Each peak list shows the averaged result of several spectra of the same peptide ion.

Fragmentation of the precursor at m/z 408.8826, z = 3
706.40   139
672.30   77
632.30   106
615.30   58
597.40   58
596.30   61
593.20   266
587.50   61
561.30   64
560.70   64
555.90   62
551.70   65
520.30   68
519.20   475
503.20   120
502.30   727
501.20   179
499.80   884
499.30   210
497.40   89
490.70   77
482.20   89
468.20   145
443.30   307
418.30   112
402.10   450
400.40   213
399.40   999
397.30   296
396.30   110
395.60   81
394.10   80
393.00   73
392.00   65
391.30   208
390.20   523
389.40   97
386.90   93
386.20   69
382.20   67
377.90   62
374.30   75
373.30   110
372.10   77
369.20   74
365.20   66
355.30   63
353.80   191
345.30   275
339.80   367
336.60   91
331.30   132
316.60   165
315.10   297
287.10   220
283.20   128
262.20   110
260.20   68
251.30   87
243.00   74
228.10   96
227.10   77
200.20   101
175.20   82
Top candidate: NLHEVLEQSR
Match confidence: secure
Modifications: none | Molecular formula: C51H85N17O18 | Monoisotopic mass: 1223.6258 Da | Intensity explained: 28% | Cleavages seen: 8 of 9 | Order not shown by the fragments: E4-V5
Peak assignments: 175.20 is y1, 262.20 is y2, 390.20 is y3, 519.20 is y4, 632.30 is y5, 316.60 is y5(2+), 499.30 is y8(2+), 555.90 is y9(2+), 228.10 is b2, 365.20 is b3, 593.20 is b5, 706.40 is b6, 353.80 is b6(2+), 418.30 is b7(2+), 482.20 is b8(2+), 372.10 is y3-H2O, 501.20 is y4-H2O, 200.20 is a2, 520.30 is y4+i

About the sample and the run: The sample derives from Schizosaccharomyces pombe. Fragmentation = CID. Fragment m/z values are accurate only to about 0.5.